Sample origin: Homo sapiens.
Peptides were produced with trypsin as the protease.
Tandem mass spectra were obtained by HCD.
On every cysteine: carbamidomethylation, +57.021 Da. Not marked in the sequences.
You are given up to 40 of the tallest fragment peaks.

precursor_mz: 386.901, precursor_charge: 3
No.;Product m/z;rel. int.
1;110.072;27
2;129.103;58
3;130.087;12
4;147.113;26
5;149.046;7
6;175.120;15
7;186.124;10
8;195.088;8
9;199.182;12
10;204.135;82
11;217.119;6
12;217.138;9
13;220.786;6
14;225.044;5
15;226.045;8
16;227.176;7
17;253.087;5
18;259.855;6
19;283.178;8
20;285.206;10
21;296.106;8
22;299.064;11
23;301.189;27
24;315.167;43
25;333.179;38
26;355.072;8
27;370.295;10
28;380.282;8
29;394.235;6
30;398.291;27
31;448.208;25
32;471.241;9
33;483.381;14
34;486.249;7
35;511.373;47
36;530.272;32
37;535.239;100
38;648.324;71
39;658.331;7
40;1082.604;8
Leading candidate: RKIILSDEGK (confidence 99%)
Mods: none
Monoisotopic mass: 1157.6768 Da
Explained intensity: 72%
Neutral mass: 1157.681 Da
Order not shown by the fragments: R1-K2
Ion assignments: 535.239 = y5, 204.135 = y2, 648.324 = y6, 129.103 = y1-H2O, 511.373 = b4, 315.167 = y3-H2O, 333.179 = y3, 398.291 = b3, 147.113 = y1, 448.208 = y4, 483.381 = a4, 199.182 = int. II-CO, 130.087 = y1-NH3, 285.206 = b2, 370.295 = a3, 186.124 = y2-H2O, 380.282 = b3-H2O, 227.176 = int. II